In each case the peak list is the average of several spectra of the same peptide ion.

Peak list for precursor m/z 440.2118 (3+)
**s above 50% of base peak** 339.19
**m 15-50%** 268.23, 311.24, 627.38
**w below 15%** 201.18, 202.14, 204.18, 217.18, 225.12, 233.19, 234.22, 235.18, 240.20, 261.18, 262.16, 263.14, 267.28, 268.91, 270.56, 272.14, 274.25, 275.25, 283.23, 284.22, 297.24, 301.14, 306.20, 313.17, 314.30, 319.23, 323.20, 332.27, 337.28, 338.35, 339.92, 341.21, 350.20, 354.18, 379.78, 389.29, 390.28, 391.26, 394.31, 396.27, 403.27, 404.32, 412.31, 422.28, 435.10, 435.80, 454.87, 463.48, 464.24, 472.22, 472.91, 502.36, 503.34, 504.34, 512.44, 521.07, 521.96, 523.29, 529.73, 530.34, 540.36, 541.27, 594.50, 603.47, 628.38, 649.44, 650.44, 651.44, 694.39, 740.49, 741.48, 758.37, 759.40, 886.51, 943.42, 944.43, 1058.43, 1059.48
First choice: LFN(+0.98)GQMSHEVR [0.99]
Modifications: deamidation on N3; Theoretical neutral mass: 1317.6136 Da; Bonds covered: 8 of 10; From protein: ADP-ribose pyrophosphatase (nudF, Q93K97); Organism: Escherichia coli
Annotated peaks:
274.25: y2
403.27: y3
540.36: y4
627.38: y5
758.37: y6
943.42: y8
472.22: y8^2
1058.43: y9
529.73: y9^2
603.47: y10^2
261.18: b2
233.19: a2
404.32: y3 iso1
541.27: y4 iso1
628.38: y5 iso1
759.40: y6 iso1
944.43: y8 iso1
1059.48: y9 iso1

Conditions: The sample material stems from Escherichia coli. How were the ions fragmented? By HCD. Fragment m/z values are accurate only to about 0.5.